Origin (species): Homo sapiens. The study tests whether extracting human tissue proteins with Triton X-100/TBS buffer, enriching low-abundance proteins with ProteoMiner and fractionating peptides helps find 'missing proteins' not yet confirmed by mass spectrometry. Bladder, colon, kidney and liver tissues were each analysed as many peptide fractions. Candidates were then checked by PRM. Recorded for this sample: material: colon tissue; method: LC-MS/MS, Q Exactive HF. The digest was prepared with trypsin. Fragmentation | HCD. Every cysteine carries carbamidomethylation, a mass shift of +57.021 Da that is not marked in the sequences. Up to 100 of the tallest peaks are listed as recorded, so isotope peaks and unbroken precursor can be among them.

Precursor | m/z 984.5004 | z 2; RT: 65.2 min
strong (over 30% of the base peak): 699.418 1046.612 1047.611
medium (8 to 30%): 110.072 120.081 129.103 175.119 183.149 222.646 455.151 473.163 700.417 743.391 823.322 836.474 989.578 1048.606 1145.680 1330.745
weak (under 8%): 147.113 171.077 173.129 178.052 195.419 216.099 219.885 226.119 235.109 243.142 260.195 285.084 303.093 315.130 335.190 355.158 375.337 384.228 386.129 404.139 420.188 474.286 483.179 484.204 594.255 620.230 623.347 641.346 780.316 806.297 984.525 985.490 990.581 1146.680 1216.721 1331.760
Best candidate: (carb)-DSGTSFNAVPLHPNTVLR
ID confidence: 99%
Other contenders: none
Mods: carbamylation on the N-terminus | Error: +0.1 ppm | Backbone bonds with an ion: 8 of 17 | Source protein: Zymogen granule membrane protein 16 (ZG16, O60844) | Protein positions: 123-140 | Observed mass: 1966.986 Da
Identified fragments: 1046.612 y9, 1047.611 y9+i, 699.418 y6, 823.322 b8, 120.081 imm(F), 175.119 y1, 110.072 imm(H), 473.163 b5-18, 1145.680 y10, 1048.606 y9+2i, 836.474 y7, 700.417 y6+i, 386.129 b4-18, 404.139 b4, 1216.721 y11, 303.093 b3, 285.084 b3-18, 806.297 b8-17, 620.230 b6-18, 1146.680 y10+i, 420.188 internal-SFNA, 235.109 internal-SF, 216.099 internal-NT